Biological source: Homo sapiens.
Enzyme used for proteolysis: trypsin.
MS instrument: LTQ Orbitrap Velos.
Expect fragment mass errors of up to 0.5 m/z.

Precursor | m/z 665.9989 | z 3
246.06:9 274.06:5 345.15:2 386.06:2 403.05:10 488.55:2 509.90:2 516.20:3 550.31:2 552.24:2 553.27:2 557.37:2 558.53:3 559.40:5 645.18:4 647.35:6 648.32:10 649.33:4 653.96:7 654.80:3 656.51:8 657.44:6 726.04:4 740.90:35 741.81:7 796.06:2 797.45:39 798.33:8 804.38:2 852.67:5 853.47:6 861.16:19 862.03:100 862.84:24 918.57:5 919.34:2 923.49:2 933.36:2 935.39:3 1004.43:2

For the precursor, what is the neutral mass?
From (m/z − 1.00728) × 3 we get 1994.975 Da.

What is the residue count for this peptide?
Length: 16 residues.

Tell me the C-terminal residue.
Lysine (K)

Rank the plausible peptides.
{"C[Carbamidomethyl]LELFSELAEDK[Label:2H(4)]ENYK[Label:2H(4)]": "almost certain"}

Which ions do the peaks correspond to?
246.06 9 a2
274.06 5 b2
345.15 2 unknown
386.06 2 unknown
403.05 10 b3 or y6++
488.55 2 unknown
509.90 2 unknown
516.20 3 b4
550.31 2 y9-H2O++
552.24 2 unknown
553.27 2 unknown
557.37 2 y4
558.53 3 unknown
559.40 5 y9++
645.18 4 unknown
647.35 6 unknown
648.32 10 unknown
649.33 4 unknown
653.96 7 unknown
654.80 3 unknown
656.51 8 unknown
657.44 6 unknown
726.04 4 unknown
740.90 35 y12++
741.81 7 unknown
796.06 2 unknown
797.45 39 y13++
798.33 8 unknown
804.38 2 y6
852.67 5 unknown
853.47 6 unknown
861.16 19 unknown
862.03 100 y14++
862.84 24 unknown
918.57 5 y15++
919.34 2 unknown
923.49 2 b15++
933.36 2 unknown
935.39 3 unknown
1004.43 2 y8

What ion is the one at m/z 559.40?
The ion at m/z 559.40 is y9++, corresponding to the last 9 residues (LAEDKENYK), charge 2+.

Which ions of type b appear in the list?
b2, b4 and b15.

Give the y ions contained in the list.
y4, y6, y8, y9, y12, y13, y14 and y15.